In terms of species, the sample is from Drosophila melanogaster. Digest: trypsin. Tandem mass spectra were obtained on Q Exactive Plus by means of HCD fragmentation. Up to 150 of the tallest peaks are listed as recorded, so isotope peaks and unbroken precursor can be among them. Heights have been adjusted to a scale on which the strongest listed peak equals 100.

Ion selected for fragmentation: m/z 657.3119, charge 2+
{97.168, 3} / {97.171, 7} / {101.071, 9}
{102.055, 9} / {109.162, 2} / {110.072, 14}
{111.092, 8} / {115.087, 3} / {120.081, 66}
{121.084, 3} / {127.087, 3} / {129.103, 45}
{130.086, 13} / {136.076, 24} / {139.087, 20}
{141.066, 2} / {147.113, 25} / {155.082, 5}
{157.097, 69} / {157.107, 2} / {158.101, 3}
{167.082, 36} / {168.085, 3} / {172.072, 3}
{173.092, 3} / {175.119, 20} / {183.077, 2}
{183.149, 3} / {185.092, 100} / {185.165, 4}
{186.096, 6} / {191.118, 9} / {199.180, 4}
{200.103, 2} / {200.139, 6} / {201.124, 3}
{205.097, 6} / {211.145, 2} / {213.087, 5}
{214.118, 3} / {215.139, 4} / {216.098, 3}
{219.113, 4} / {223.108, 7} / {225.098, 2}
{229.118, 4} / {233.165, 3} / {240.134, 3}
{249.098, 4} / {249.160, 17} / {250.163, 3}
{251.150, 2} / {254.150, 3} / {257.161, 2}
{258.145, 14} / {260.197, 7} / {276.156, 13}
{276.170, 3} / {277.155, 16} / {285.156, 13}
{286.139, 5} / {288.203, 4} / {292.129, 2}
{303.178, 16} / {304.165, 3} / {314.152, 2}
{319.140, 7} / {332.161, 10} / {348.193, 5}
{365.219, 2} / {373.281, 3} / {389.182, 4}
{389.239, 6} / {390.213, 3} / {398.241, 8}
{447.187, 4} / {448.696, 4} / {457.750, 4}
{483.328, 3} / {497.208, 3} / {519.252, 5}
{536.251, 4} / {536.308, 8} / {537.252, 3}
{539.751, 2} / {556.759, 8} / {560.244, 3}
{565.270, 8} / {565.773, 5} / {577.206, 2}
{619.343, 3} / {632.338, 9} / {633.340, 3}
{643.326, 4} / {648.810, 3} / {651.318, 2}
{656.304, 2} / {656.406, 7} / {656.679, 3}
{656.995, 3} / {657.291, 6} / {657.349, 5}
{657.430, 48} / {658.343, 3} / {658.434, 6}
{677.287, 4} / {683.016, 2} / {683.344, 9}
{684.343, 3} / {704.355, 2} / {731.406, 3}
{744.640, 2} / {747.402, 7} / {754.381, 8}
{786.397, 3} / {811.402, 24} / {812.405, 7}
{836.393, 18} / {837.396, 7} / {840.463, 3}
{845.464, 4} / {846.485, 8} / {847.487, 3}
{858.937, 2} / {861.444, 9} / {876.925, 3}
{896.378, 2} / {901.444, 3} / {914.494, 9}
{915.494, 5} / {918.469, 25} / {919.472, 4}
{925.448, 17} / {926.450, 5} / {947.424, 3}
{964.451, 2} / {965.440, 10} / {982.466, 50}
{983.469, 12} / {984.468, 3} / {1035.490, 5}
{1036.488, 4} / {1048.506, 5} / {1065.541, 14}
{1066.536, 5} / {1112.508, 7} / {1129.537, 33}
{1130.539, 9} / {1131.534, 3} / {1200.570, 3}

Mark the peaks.
102.055 E immonium; 120.081 F immonium; 121.084 F immonium iso1; 129.103 y1-H2O; 130.086 y1-NH3; 147.113 y1; 157.097 a2; 158.101 a2 iso1; 167.082 b2-H2O; 168.085 b2-H2O iso1; 172.072 GN internal; 185.092 b2; 186.096 b2 iso1; 191.118 AF-CO internal; 205.097 FG internal; 219.113 AF internal; 258.145 y2-H2O; 276.156 y2; 304.165 a3; 314.152 b3-H2O; 319.140 FGN internal; 332.161 b3; 389.182 b4; 389.239 y3; 536.308 y4; 556.759 y10-NH3 2+; 560.244 b6; 565.270 y10 2+; 565.773 y10 2+ iso1; 619.343 y5-CH4SO; 683.344 y5; 684.343 y5 iso1; 747.402 y7-CH4SO; 754.381 y6; 811.402 y7; 812.405 y7 iso1; 861.444 y8-CH4SO; 918.469 y9-CH4SO; 919.472 y9-CH4SO iso1; 925.448 y8; 926.450 y8 iso1; 964.451 y9-H2O; 965.440 y9-NH3; 982.466 y9; 983.469 y9 iso1; 984.468 y9 iso2; 1065.541 y10-CH4SO; 1066.536 y10-CH4SO iso1; 1112.508 y10-NH3; 1129.537 y10; 1130.539 y10 iso1; 1131.534 y10 iso2; 1200.570 y11

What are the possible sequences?
[+42.0106]-AAFGNGAM[+15.9949]FIEK (85%)

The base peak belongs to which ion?
It is b2 at m/z 185.092: the first 2 residues (AA), charge 1+.

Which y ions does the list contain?
y1, y2, y3, y4, y5, y6, y7, y8, y9, y10 and y11.

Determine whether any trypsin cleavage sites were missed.
It has none.

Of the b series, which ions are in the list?
b2, b3, b4 and b6.